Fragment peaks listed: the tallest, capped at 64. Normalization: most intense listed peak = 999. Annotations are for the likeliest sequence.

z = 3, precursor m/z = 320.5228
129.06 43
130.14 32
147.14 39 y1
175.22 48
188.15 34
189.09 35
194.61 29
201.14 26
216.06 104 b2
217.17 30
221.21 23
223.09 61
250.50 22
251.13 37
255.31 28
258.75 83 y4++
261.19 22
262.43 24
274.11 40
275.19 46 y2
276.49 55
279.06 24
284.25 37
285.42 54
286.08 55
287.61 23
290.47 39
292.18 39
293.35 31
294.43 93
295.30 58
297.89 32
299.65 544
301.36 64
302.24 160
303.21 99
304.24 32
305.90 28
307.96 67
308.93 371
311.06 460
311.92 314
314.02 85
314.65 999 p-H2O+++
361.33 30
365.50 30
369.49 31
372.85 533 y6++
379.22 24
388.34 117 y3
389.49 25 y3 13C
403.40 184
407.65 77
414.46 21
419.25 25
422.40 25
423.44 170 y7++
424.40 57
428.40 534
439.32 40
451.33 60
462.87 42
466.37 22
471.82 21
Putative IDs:
- NTIDKLQK (95%)
Error: +1.9 ppm | Share of listed intensity explained: 32% | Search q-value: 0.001 | Protein's organism: Magallana gigas | Neutral mass: 958.547 Da | Order not shown by the fragments: I3-D4

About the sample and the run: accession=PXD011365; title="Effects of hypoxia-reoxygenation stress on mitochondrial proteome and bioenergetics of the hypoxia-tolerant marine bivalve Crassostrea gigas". Sample: Magallana gigas. Protease used: trypsin. Fragmentation by CID. MS2 resolution: low (0.5 m/z tolerance).